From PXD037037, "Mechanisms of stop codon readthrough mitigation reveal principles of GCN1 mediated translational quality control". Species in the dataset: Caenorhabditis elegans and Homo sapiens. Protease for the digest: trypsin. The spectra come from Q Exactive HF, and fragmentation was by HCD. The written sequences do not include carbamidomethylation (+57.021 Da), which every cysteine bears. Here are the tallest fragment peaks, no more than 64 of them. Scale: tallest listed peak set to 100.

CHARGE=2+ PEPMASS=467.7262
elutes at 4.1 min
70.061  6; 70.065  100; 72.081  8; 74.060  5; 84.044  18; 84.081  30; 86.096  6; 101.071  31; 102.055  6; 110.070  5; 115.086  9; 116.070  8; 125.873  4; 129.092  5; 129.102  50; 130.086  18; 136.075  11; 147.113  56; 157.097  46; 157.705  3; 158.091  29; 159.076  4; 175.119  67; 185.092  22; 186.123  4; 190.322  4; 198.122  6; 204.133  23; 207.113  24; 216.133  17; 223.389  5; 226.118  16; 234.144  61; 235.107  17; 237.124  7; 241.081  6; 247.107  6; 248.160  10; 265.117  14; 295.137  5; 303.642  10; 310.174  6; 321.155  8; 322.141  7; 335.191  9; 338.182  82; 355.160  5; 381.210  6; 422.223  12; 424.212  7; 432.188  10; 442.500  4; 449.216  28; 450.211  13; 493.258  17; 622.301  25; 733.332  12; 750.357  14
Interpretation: SPQEASSTK
Probability: 99%
PTMs: none
Molecular formula: C37H63N11O17
Calculated monoisotopic mass: 933.4403 Da
Explained intensity: 47%
Order not fixed by the main ion series: none
Fragment ions: imm. P at 70.07 | imm. T at 74.06 | imm. E-H2O at 84.04 | imm. K-NH3 at 84.08 | imm. Q at 101.07 | imm. E at 102.06 | y1-H2O at 129.10 | y1-NH3 at 130.09 | y1 at 147.11 | a2 at 157.10 | b2 at 185.09 | y2 at 248.16 | b3-H2O at 295.14 | y3 at 335.19 | internal PQE at 355.16 | y4 at 422.22 | y8++ at 424.21 | y5 at 493.26 | y6 at 622.30 | y7-NH3 at 733.33 | y7 at 750.36